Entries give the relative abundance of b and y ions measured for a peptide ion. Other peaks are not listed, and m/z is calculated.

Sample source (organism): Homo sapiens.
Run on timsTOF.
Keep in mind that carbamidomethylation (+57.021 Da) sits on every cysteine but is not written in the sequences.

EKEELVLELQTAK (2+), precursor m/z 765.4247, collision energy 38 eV
218.150 = 79 <y2>
258.145 = 22 <b2>
387.187 = 62 <b3>
447.256 = 67 <y4>
516.230 = 31 <b4>
560.340 = 67 <y5>
629.314 = 42 <b5>
689.383 = 100 <y6>
728.383 = 34 <b6>
802.467 = 79 <y7>
841.467 = 58 <b7>
901.535 = 52 <y8>
970.509 = 91 <b8>
1014.619 = 18 <y9>
1083.593 = 59 <b9>
1143.662 = 75 <y10>
1272.705 = 44 <y11>

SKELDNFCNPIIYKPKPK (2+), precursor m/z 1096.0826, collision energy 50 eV
244.166 = 48 <y2>
469.313 = 47 <y4>
573.288 = 100 <b5>
597.408 = 57 <y5>
760.472 = 41 <y6>
873.556 = 27 <y7>
1357.766 = 46 <y11>

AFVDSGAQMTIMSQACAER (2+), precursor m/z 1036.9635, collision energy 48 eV
375.199 = 37 <y3>
433.208 = 43 <b4>
520.240 = 39 <b5>
535.229 = 34 <y4>
577.262 = 34 <b6>
606.266 = 46 <y5>
648.299 = 26 <b7>
734.325 = 22 <y6>
776.357 = 100 <b8>
821.357 = 54 <y7>
907.398 = 56 <b9>
952.398 = 55 <y8>
1065.482 = 29 <y9>
1166.529 = 29 <y10>
1297.570 = 44 <y11>
1425.628 = 44 <y12>
1496.665 = 31 <y13>

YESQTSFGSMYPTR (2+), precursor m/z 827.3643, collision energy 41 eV
293.113 = 19 <b2>
373.219 = 65 <y3>
380.145 = 47 <b3>
508.204 = 32 <b4>
536.283 = 62 <y4>
609.251 = 23 <b5>
667.323 = 33 <y5>
696.284 = 31 <b6>
754.355 = 25 <y6>
811.377 = 100 <y7>
843.352 = 15 <b7>
958.445 = 43 <y8>
987.405 = 34 <b9>
1045.477 = 49 <y9>
1146.525 = 36 <y10>
1274.583 = 21 <y11>
1361.615 = 31 <y12>

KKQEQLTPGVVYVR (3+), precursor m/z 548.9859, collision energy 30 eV
274.187 = 7 <y2>
321.682 = 8 <b5²⁺>
378.224 = 9 <b6²⁺>
385.256 = 12 <b3>
395.235 = 23 <y7²⁺>
428.748 = 5 <b7²⁺>
437.251 = 19 <y3>
445.758 = 12 <y8²⁺>
505.785 = 10 <b9²⁺>
514.298 = 6 <b4>
536.319 = 38 <y4>
555.319 = 14 <b10²⁺>
604.854 = 10 <b11²⁺>
635.388 = 7 <y5>
642.357 = 9 <b5>
686.385 = 11 <b12²⁺>
692.409 = 39 <y6>
735.919 = 8 <b13²⁺>
755.441 = 9 <b6>
758.928 = 9 <y13²⁺>
789.462 = 100 <y7>
856.489 = 10 <b7>
890.509 = 8 <y8>
953.541 = 6 <b8>
1010.563 = 7 <b9>
1109.631 = 7 <b10>

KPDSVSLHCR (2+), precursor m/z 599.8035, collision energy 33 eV
527.282 = 49 <b5>
585.293 = 73 <y4>
614.314 = 100 <b6>
672.325 = 45 <y5>
771.393 = 60 <y6>
858.425 = 60 <y7>
864.457 = 10 <b8>
973.452 = 43 <y8>
1070.505 = 55 <y9>

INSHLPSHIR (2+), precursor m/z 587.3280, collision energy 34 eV
452.225 = 33 <b4>
565.309 = 3 <b5>
609.347 = 100 <y5>
722.431 = 31 <y6>
859.490 = 19 <y7>
946.522 = 9 <y8>
1060.565 = 20 <y9>

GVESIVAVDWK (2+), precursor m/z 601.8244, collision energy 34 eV
333.192 = 63 <y2>
448.219 = 100 <y3>
547.287 = 73 <y4>
618.325 = 15 <y5>
656.361 = 84 <b7>
717.393 = 59 <y6>
830.477 = 71 <y7>
917.509 = 18 <y8>
1046.552 = 54 <y9>

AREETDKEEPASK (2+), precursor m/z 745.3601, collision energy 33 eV
402.235 = 79 <y4>
531.277 = 62 <y5>
702.305 = 83 <b6>
788.415 = 69 <y7>
959.443 = 56 <b8>
1088.485 = 38 <b9>
1262.575 = 100 <y11>
1343.607 = 65 <b12>

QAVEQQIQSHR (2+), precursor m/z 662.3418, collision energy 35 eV
299.171 = 23 <b3>
312.178 = 40 <y2>
399.210 = 100 <y3>
428.214 = 12 <b4>
527.268 = 28 <y4>
556.273 = 32 <b5>
640.353 = 36 <y5>
768.411 = 34 <y6>
797.415 = 41 <b7>
896.470 = 29 <y7>
1025.512 = 44 <y8>
1124.581 = 26 <y9>
1195.618 = 11 <y10>